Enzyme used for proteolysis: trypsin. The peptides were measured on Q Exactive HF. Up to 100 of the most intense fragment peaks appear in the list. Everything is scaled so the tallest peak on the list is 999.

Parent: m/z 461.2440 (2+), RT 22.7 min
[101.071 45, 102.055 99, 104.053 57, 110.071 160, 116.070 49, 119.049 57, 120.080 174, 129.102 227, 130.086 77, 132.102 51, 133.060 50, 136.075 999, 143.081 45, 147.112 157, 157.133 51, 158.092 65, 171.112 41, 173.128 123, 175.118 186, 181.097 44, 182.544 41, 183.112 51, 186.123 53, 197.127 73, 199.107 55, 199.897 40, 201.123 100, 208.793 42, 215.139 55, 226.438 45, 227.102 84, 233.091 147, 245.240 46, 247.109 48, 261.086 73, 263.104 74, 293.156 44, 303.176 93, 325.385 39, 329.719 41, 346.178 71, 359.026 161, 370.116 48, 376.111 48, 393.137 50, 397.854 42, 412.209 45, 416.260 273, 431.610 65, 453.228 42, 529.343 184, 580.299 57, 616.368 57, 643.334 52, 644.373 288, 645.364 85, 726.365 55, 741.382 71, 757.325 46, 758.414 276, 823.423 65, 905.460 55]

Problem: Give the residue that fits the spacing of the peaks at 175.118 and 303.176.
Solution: Between the peaks lies a gap of 128.058, matching glutamine (Q), for which the residue mass is 128.059.

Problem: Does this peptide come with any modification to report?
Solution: No.

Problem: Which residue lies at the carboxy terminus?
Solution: Arginine (R)

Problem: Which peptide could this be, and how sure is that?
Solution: YNDIIQR
ID confidence: near certain

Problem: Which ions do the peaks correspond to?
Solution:
immonium Q	101.071
immonium Y	136.075
y1-NH3	158.092
y1	175.118
b2-NH3	261.086
y2	303.176
b3-NH3	376.111
b3	393.137
y3	416.260
y4	529.343
y5	644.373
y6-NH3	741.382
y6	758.414

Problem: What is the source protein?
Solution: Glyoxylate reductase/hydroxypyruvate reductase (LOC116287637, A0A6P8H3Z9, Actinia tenebrosa), residues 177 to 183.

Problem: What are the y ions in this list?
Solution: y1, y2, y3, y4, y5 and y6.

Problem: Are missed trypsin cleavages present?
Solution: Zero missed sites.